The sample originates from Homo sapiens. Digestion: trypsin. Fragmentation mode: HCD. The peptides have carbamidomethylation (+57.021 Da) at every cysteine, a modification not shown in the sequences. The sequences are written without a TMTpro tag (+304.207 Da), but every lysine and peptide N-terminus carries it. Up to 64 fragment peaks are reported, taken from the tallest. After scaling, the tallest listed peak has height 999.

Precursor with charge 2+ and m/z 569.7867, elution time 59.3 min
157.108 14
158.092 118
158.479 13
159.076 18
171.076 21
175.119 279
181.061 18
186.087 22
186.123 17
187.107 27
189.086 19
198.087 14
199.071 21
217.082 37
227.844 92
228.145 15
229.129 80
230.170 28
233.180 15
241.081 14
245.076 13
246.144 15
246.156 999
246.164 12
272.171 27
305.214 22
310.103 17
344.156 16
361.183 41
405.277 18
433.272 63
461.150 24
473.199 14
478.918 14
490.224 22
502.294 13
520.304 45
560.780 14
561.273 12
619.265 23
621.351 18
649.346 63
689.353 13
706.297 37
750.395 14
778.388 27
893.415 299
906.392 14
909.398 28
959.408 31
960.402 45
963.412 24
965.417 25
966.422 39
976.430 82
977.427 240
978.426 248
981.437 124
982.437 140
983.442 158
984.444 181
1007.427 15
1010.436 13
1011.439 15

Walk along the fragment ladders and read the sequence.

The uncharged mass of the precursor at m/z 569.7867 (2+) is 1137.559 Da.

The y-ion series, read from the C-terminus, with a start of 19.018 (water plus a proton):
y1 175.119: +156.101 = R
y2 246.156: +71.037 = A
y3 361.183: +115.027 = D
y4 490.224: +129.041 = E
y5 619.265: +129.041 = E
y6 706.297: +87.032 = S
Spacing between the final y ion and MH+: 432.27 = Q with the terminal +304.21

The b series goes from the N-terminus, and its starting value is a proton (1.007):
b1 433.272: +432.265 = Q with the terminal +304.21
b2 520.304: +87.032 = S
b3 649.346: +129.042 = E
b4 778.388: +129.042 = E
b5 893.415: +115.027 = D
From the last b ion to the whole peptide (MH+ - H2O): 227.14 = a mass that would fit A + R, or L/I + N, or Q + V

The peptide QSEEDAR is the match, with a theoretical mass of 1137.559 Da.

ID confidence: high
Interpreted peaks: 157.11 -> y1-H2O; 158.09 -> y1-NH3; 175.12 -> y1; 189.09 -> internal-SE-CO; 199.07 -> internal-SE-H2O; 217.08 -> internal-SE; 228.15 -> y2-H2O; 229.13 -> y2-NH3; 245.08 -> internal-ED; 246.16 -> y2; 305.21 -> whole tag; 344.16 -> y3-NH3; 361.18 -> y3; 405.28 -> a1; 433.27 -> b1; 461.15 -> internal-SEED; 473.20 -> y4-NH3; 490.22 -> y4; 502.29 -> b2-H2O; 520.30 -> b2; 560.78 -> parent-H2O^2; 561.27 -> parent-NH3^2; 619.27 -> y5; 621.35 -> a3; 649.35 -> b3; 706.30 -> y6; 750.40 -> a4; 778.39 -> b4; 893.42 -> b5